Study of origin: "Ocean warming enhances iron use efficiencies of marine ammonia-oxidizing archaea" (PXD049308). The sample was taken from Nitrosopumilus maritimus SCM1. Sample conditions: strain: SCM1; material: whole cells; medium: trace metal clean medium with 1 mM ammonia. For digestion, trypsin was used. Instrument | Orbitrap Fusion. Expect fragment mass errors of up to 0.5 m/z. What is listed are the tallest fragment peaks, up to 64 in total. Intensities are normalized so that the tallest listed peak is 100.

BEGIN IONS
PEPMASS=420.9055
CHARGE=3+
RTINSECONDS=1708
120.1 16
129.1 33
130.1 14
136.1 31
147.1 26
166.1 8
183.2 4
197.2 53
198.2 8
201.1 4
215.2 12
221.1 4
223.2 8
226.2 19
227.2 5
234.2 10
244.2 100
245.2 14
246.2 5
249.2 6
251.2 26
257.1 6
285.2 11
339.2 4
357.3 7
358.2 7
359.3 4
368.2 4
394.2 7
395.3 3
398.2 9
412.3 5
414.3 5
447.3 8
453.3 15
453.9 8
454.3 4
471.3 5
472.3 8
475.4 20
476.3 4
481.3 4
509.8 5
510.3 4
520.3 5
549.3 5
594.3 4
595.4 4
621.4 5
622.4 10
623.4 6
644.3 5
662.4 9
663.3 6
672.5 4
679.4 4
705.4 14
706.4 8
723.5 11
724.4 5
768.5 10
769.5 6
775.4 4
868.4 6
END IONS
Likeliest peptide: EILHFTYIPK 0.99
Mods: none
Elemental formula: C62H93N13O15
Theoretical neutral mass: 1259.6914 Da
Intensity explained: 46%
Cleavages seen: 6 of 9
From protein: ORC1-type DNA replication protein (Nmar_0001, A9A4Z2)
Organism: Nitrosopumilus maritimus
Order not fixed by the main ion series: E1-H4
Annotation: 120.1 imm F | 129.1 y1-18 | 136.1 imm Y | 147.1 y1 | 215.2 a2 | 226.2 y2-18 | 244.2 y2 | 357.3 y3 | 475.4 b4-18 | 476.3 b4-18 M+1 | 520.3 y4 | 621.4 y5 | 622.4 b5-18 | 723.5 b6-18 | 724.4 b6-18 M+1 | 768.5 y6 | 769.5 y6 M+1